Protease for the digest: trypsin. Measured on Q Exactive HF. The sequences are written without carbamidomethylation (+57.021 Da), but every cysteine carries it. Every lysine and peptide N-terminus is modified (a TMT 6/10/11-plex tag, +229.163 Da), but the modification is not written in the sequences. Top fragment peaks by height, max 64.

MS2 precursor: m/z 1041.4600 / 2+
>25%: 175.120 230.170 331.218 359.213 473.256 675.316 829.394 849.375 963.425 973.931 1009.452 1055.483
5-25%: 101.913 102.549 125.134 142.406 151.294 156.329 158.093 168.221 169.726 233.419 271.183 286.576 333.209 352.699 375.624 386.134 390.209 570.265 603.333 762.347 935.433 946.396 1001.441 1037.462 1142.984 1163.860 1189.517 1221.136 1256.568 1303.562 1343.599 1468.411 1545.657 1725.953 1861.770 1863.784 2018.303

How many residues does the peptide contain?
16 residues long.

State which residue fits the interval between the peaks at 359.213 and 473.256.
Between the peaks lies a gap of 114.043, matching asparagine (N), for which the residue mass is 114.043.

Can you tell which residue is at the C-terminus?
R, arginine.

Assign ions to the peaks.
175.120 -> y1+ +R; 390.209 -> y3+ +NT; 359.213 -> b1+ +E; 473.256 -> b2+ +N; 675.316 -> b4+ +SD; 762.347 -> b5+ +S; 849.375 -> b6+ +S; 963.425 -> b7+ +N; 1189.517 -> b9+ +PE; 1303.562 -> b10+ +N; 1545.657 -> b12+ +QN; 158.093 -> y1-NH3+; 829.394 -> y7-CH4SO+; 1055.483 -> y9-CH4SO+; 1256.568 -> y11-CH4SO+; 1343.599 -> y12-CH4SO+; 946.396 -> b7-NH3+; 331.218 -> a1+; 935.433 -> a7+; 1009.452 -> precursor-CH4SO++; 230.170 -> whole tag

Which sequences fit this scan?
ENSDSSNPENQNM[Oxidation]NTR
Estimated confidence: secure
Not ruled out: -